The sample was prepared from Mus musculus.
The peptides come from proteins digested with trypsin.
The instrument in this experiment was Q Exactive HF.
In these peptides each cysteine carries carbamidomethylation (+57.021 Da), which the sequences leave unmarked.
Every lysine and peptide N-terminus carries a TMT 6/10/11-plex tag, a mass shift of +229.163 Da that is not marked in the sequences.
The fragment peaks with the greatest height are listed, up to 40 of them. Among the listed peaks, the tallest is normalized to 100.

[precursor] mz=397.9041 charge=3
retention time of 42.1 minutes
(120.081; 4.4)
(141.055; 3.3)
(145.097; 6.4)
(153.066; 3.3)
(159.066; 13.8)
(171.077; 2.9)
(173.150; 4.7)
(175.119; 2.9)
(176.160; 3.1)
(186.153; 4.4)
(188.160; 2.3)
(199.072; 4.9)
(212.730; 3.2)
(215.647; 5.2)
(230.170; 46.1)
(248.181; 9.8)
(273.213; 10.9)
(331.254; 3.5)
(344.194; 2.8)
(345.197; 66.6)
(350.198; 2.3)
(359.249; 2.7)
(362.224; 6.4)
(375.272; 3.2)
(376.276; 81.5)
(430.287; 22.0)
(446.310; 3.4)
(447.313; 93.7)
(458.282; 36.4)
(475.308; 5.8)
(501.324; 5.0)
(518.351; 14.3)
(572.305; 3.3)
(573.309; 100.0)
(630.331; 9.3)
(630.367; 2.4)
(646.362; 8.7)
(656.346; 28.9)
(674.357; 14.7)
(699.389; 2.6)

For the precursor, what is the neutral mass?
In daltons, 1190.690, from (m/z − 1.00728) × 3.

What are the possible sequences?
1. DIDTAAK (very strong, 99%)

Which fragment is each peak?
376.276: y_1; 447.313: y_2; 518.351: y_3; 345.197: b_1; 458.282: b_2; 573.309: b_3; 674.357: b_4; 359.249: y_1-NH3; 215.647: y_2-NH3(2+); 501.324: y_3-NH3; 656.346: b_4-H2O; 430.287: a_2; 646.362: a_4; 230.170: whole tag

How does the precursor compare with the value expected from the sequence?
The theoretical value, m/z 397.9044, yields a relative error of -0.7 ppm.